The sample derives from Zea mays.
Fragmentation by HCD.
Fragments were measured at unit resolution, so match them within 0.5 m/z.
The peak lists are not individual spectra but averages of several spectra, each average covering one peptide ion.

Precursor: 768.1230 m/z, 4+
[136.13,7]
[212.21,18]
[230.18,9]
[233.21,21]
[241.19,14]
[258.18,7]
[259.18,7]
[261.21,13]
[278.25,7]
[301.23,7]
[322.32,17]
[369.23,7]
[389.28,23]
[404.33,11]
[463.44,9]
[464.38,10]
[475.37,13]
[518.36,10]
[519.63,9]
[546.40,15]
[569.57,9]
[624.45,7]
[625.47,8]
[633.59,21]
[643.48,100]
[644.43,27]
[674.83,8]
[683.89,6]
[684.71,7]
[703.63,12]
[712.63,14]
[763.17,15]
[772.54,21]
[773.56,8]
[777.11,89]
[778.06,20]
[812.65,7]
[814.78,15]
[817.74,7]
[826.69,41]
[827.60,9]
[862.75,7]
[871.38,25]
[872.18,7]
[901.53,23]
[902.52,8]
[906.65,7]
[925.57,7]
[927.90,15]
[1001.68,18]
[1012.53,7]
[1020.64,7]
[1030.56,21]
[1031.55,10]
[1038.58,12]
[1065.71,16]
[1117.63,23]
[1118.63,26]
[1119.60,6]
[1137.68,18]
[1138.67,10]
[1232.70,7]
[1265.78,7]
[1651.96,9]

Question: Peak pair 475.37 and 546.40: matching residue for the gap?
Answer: Here the gap is 71.03, a match for alanine (A) with its residue mass of 71.04.

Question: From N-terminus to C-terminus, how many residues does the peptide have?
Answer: 28 amino acid residues.

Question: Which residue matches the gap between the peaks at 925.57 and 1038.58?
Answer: With a residue mass of 113.08, leucine or isoleucine (L/I) matches the gap of 113.01.

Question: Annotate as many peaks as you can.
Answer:
m/z 136.13: imm. Y
m/z 322.32: y7^2
m/z 404.33: y4
m/z 463.44: b8^2
m/z 475.37: y5
m/z 518.36: b14^3
m/z 546.40: y6
m/z 569.57: b10^2
m/z 625.47: y7-18
m/z 633.59: b11^2
m/z 643.48: y7
m/z 644.43: y7 13C
m/z 683.89: b12^2
m/z 712.63: b13^2
m/z 772.54: y8
m/z 773.56: y8 13C
m/z 777.11: b14^2
m/z 817.74: b15-18^2
m/z 826.69: b15^2
m/z 901.53: y9
m/z 902.52: y9 13C
m/z 925.57: b8
m/z 1012.53: y10-18
m/z 1030.56: y10
m/z 1031.55: y10 13C
m/z 1038.58: b9
m/z 1137.68: b10
m/z 1138.67: b10 13C
m/z 1265.78: b11
m/z 1651.96: b15

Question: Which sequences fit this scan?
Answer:
1. GVFHAFEHLVQTGEVPYQEEEPAASAAR [0.99]